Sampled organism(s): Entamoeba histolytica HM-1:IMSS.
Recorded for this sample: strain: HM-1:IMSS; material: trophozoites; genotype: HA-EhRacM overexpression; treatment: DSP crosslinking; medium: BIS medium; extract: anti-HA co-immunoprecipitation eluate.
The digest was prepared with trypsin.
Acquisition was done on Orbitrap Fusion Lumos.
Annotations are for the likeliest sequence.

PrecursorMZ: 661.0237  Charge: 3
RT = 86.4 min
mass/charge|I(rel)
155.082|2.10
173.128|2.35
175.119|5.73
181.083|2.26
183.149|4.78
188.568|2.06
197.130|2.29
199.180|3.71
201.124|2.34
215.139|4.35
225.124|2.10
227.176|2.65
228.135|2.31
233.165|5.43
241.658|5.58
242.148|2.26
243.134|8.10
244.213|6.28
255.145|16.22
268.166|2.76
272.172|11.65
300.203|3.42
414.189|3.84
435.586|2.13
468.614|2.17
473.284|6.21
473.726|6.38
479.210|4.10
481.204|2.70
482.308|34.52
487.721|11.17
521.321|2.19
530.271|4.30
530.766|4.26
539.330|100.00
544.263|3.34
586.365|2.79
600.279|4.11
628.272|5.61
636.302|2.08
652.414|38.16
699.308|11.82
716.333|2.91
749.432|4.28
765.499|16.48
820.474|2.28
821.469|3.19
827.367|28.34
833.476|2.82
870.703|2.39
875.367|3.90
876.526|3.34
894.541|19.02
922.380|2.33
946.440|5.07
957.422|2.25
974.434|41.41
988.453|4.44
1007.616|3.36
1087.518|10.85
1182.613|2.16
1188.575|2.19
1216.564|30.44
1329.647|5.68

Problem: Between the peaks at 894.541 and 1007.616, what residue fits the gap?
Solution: That is a gap of 113.075, so it matches leucine or isoleucine (L/I) (residue mass 113.084).

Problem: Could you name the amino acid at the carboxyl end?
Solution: That is arginine (R).

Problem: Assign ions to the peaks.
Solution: {"int(GP)": 155.082, "y1": 175.119, "int(LL-28)": 199.180, "a2": 201.124, "int(IE-28)": 215.139, "int(IE-18)": 225.124, "int(LL)": 227.176, "y4^2": 241.658, "int(IE)": 243.134, "y2-17": 255.145, "int(LGP)": 268.166, "y2": 272.172, "b7^2": 414.189, "b8-17^2": 479.210, "b4": 481.204, "y4": 482.308, "b8^2": 487.721, "y5": 539.330, "b9^2": 544.263, "a5": 600.279, "b5": 628.272, "y6": 652.414, "b6": 699.308, "y7": 765.499, "b7": 827.367, "y8-18": 876.526, "y8": 894.541, "a8": 946.440, "b8": 974.434, "y9": 1007.616, "b9": 1087.518, "a10": 1188.575, "b10": 1216.564, "b11": 1329.647}

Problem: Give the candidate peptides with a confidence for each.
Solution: {"VEDHFAQFIELLGPIPR": "99%"}

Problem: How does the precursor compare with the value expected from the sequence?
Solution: The calculated value is m/z 661.0229, and the resulting error is +1.2 ppm.

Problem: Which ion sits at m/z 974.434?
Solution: The peak at m/z 974.434 is b8: the first 8 residues (VEDHFAQF), charge 1+.